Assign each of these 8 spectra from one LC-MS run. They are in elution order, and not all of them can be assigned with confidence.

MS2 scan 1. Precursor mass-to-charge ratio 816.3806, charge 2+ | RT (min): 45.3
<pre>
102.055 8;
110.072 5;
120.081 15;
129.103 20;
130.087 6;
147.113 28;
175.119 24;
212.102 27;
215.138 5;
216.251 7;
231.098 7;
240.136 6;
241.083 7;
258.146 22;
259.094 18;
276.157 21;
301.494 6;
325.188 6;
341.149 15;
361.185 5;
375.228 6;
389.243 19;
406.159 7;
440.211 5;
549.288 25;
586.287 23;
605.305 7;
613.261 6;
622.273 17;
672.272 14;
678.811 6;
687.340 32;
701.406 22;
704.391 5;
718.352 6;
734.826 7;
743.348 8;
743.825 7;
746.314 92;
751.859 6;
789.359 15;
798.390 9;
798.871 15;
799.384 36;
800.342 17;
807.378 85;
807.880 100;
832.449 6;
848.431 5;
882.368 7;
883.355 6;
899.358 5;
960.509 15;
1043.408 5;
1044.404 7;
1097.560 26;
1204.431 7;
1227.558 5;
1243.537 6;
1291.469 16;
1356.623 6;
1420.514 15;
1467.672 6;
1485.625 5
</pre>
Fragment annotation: 102.06 a1; 110.07 imm H; 120.08 imm F; 129.10 y1-H2O; 130.09 y1-NH3; 147.11 y1; 231.10 a2; 241.08 b2-H2O; 258.15 y2-H2O; 259.09 b2; 276.16 y2; 389.24 y3; 406.16 b3; 549.29 y8²⁺; 605.31 y9-NH3²⁺; 613.26 b9-H2O²⁺; 622.27 b9²⁺; 672.27 b5; 678.81 b10²⁺; 687.34 y10²⁺; 704.39 y5; 734.83 b11-NH3²⁺; 743.35 y11-NH3²⁺; 751.86 y11²⁺; 800.34 b6; 807.38 parent-H2O²⁺; 807.88 parent-NH3²⁺; 832.45 y6; 960.51 y7; 1097.56 y8; 1243.54 b9; 1356.62 b10; 1467.67 b11-H2O; 1485.63 b11
Leading candidate: EEFEHQQK[+58.0055]ELEK (more likely than not)

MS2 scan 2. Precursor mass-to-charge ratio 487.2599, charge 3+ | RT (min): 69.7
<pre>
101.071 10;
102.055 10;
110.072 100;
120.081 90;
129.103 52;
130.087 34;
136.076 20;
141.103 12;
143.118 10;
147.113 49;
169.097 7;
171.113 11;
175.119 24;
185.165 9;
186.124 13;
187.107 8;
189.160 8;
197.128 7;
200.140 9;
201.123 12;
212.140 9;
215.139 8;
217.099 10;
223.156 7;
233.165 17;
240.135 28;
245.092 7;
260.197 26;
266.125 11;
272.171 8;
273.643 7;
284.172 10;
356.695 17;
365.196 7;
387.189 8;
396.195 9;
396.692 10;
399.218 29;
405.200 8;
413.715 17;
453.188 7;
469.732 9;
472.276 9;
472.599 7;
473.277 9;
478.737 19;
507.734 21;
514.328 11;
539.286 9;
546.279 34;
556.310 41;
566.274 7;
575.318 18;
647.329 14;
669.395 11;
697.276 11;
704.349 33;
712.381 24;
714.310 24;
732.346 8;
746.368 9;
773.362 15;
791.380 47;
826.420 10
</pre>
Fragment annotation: 102.06 imm E; 110.07 imm H; 120.08 b2-H2O²⁺; 143.12 GL-CO internal; 171.11 GL internal; 175.12 y1; 201.12 IS internal; 240.14 b2-NH3; 273.64 y4²⁺; 387.19 y7-H2O²⁺; 396.20 y7²⁺; 539.29 b5-NH3; 546.28 y4; 556.31 b5; 647.33 y5; 669.40 b6; 704.35 y6; 791.38 y7
Leading candidate: AK[+57.0215]GLEISGTFSHR (about even); alternatively AKGLE[+57.0215]ISGTFSHR (less likely); alternatively [+57.0215]-AKGLEISGTFSHR (less likely)

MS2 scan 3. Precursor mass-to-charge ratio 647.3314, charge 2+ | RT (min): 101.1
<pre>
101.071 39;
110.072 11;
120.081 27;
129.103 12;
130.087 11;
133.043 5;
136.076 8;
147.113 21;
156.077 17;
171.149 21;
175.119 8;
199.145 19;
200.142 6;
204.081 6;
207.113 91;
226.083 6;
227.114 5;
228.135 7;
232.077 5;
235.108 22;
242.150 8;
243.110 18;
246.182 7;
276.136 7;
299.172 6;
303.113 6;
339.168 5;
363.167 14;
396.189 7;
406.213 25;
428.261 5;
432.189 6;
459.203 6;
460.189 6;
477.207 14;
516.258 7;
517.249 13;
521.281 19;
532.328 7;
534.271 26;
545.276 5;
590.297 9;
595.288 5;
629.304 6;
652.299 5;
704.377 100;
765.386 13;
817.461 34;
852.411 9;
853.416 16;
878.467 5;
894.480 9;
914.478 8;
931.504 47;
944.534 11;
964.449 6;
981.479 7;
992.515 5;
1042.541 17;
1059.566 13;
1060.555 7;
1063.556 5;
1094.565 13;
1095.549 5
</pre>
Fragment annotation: 101.07 imm Q; 120.08 imm F; 129.10 y1-H2O; 130.09 y1-NH3; 133.04 imm C(cam); 147.11 y1; 200.14 NL-CO internal; 207.11 a2; 228.14 NL internal; 235.11 b2; 242.15 IQ internal; 243.11 QN internal; 246.18 y2; 276.14 FQ internal; 299.17 GIQ internal; 363.17 b3; 406.21 y3; 459.20 b4-H2O; 477.21 b4; 516.26 y4-H2O; 517.25 y4-NH3; 534.27 y4; 590.30 b5; 629.30 b6-H2O; 704.38 y6; 817.46 y7; 914.48 y8-NH3; 931.50 y8; 1042.54 y9-NH3; 1059.57 y9
Leading candidate: SFQNLGIQC[+57.0215]VK (almost certain)
PTMs: carbamidomethylation on C9
Formula: C56H92N16O17S

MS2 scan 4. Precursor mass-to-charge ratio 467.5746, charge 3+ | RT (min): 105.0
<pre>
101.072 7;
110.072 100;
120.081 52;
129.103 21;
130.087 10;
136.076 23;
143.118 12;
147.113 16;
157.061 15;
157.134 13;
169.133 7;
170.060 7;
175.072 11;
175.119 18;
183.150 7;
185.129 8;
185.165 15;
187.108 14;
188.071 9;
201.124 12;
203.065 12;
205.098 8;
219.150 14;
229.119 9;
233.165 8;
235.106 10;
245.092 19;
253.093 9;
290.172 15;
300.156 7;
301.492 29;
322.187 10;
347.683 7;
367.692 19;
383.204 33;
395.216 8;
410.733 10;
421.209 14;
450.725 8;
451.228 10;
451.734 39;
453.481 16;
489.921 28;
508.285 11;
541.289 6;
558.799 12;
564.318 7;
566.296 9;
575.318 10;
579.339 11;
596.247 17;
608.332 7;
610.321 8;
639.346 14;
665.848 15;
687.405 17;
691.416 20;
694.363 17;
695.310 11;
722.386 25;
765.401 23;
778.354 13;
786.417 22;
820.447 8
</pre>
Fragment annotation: 120.08 imm F; 129.10 y1-H2O; 130.09 y1-NH3; 136.08 imm Y; 147.11 y1; 175.07 a2; 187.11 y2-NH3; 203.07 b2; 541.29 y9-H2O²⁺; 639.35 y5; 786.42 y6
Leading candidate: SDVEAIFSK[+57.0215]YGK (less likely)

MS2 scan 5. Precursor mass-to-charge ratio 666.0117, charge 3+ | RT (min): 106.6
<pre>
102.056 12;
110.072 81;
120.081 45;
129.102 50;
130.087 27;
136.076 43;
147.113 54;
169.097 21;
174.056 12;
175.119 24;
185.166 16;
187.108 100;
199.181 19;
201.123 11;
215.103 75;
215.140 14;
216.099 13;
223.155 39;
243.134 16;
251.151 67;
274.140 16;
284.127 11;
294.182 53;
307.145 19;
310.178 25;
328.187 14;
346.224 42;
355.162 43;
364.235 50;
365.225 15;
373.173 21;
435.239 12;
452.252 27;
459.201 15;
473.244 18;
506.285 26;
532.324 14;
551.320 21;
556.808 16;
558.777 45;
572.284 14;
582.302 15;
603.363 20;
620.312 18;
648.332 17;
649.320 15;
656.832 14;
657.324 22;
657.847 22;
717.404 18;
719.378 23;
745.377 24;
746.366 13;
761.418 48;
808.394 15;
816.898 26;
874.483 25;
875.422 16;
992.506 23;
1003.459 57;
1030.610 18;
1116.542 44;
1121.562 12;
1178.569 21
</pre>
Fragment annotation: 102.06 imm E; 110.07 imm H; 120.08 imm F; 129.10 y1-H2O; 130.09 y1-NH3; 136.08 imm Y; 147.11 y1; 223.16 a2; 251.15 b2; 310.18 y2; 346.22 b3-H2O; 364.24 b3; 473.24 y3; 532.32 b5; 603.36 b6; 620.31 y4; 717.40 b7; 719.38 y5; 808.39 y14-NH3²⁺; 816.90 y14²⁺; 992.51 y7; 1121.56 y8; 1178.57 y9
Leading candidate: HLIPAANTGESK[+58.0055]VFYYK (more likely than not)

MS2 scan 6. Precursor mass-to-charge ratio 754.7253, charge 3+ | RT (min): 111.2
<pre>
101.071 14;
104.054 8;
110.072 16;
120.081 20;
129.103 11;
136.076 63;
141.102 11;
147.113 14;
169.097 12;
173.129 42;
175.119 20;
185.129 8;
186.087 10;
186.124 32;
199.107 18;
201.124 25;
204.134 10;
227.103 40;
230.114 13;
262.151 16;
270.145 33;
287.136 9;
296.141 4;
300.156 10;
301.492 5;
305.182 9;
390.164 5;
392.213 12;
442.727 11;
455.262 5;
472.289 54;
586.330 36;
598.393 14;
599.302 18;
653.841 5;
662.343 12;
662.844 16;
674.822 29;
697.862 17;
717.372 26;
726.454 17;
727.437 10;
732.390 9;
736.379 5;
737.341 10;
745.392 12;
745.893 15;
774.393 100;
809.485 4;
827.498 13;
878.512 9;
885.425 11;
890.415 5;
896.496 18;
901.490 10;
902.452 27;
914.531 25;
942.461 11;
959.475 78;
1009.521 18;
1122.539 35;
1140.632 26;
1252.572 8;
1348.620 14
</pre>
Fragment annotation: 101.07 imm Q; 104.05 imm M; 136.08 imm Y; 173.13 a2; 175.12 y1; 186.09 GQ internal; 199.11 PE-CO internal; 201.12 b2; 227.10 PE internal; 230.11 QT internal; 262.15 y2; 390.16 PEY internal; 442.73 y8-H2O²⁺; 455.26 y4-NH3; 472.29 y4; 586.33 y5; 598.39 b5; 674.82 y12²⁺; 717.37 y6; 726.45 b6; 736.38 b13-NH3²⁺; 774.39 y7; 809.49 b7-H2O; 827.50 b7; 885.43 y8-NH3; 902.45 y8; 914.53 b8; 959.48 y9; 1122.54 y10; 1140.63 b10
Leading candidate: SIVK[+57.0215]LQTSPEYGQGMNPISR (more likely than not)

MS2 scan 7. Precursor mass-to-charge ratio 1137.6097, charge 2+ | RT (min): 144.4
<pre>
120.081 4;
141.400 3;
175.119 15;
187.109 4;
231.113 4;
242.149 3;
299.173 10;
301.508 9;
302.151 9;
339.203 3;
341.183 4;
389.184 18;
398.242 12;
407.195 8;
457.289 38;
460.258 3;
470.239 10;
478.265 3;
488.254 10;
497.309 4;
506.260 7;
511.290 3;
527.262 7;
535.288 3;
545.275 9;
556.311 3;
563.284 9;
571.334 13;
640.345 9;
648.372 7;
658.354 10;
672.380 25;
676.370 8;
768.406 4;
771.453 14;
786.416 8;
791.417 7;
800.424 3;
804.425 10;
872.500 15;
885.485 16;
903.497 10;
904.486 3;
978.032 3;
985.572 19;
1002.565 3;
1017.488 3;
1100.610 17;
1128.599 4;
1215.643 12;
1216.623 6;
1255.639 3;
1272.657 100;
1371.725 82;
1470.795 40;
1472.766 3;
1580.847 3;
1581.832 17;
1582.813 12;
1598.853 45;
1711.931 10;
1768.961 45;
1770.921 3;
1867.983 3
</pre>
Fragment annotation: 120.08 imm F; 175.12 y1; 187.11 SV internal; 231.11 b2-H2O; 242.15 IQ internal; 299.17 GIQ internal; 302.15 b3-H2O; 389.18 b4-H2O; 398.24 VGIQ internal; 407.20 b4; 457.29 y3; 478.27 a5; 488.25 b5-H2O; 506.26 b5; 535.29 a6; 545.28 b6-H2O; 563.28 b6; 571.33 y4; 648.37 a7; 658.35 b7-H2O; 672.38 y5; 676.37 b7; 771.45 y6; 786.42 b8-H2O; 791.42 y14-NH3²⁺; 804.43 b8; 872.50 y7; 885.49 b9-H2O; 903.50 b9; 978.03 y18²⁺; 985.57 y8; 1002.57 b10; 1100.61 y9; 1128.60 parent-H2O²⁺; 1215.64 y10; 1255.64 y11-NH3; 1272.66 y11; 1371.73 y12; 1470.80 y13; 1580.85 y14-H2O; 1581.83 y14-NH3; 1598.85 y14; 1711.93 y15; 1768.96 y16
Leading candidate: FTASVGIQVVGDDLTVTNPK[+57.0215]R (more likely than not)

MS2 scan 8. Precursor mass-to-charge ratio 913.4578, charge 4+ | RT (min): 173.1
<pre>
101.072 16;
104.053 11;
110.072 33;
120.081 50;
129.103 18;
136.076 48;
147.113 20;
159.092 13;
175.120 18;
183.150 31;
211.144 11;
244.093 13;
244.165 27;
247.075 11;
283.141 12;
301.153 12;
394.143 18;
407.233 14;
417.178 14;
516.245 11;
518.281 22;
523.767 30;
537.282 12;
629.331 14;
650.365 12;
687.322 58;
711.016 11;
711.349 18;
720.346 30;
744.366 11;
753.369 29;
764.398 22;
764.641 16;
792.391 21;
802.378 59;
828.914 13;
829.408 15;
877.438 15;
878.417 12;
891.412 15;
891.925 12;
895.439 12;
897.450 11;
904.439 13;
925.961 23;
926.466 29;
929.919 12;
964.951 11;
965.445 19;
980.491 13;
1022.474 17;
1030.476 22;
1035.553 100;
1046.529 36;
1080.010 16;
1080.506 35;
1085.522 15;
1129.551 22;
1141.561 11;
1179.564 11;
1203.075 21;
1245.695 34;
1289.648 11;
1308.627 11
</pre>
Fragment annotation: 101.07 a2; 104.05 imm M; 110.07 imm H; 120.08 imm F; 129.10 y1-H2O; 136.08 imm Y; 147.11 y1; 183.15 PL-CO internal; 211.14 PL internal; 244.17 y2; 283.14 b4-H2O; 301.15 b4; 407.23 y3; 417.18 PGFD internal; 516.25 PGFDV internal; 518.28 y9²⁺; 537.28 b6; 629.33 PGFDVI internal; 650.37 b7; 687.32 b19³⁺; 720.35 b20³⁺; 753.37 b21³⁺; 802.38 b22³⁺; 895.44 b17-H2O²⁺; 904.44 b17²⁺; 1030.48 b19²⁺; 1035.55 y9; 1080.01 b20²⁺; 1080.51 b11; 1129.55 b21²⁺; 1179.56 b12; 1203.08 b22²⁺; 1245.70 y11
Leading candidate: GATAVHIEEGDVHNYTIHDVVM[+15.9949]PLPGFDVIYPK as its M+1 isotope (highly likely)
PTMs: oxidation on M22
Formula: C166H249N41O50S

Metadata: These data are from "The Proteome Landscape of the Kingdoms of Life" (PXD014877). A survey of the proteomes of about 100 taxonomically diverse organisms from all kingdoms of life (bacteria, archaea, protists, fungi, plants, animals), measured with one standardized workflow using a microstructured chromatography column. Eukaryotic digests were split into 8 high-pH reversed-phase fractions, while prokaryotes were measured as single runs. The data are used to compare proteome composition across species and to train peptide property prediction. Sample details: organism: Gallus gallus; fraction: high-pH fraction 7. Protein cleavage by trypsin. Mass spectrometer Q Exactive, fragmentation HCD.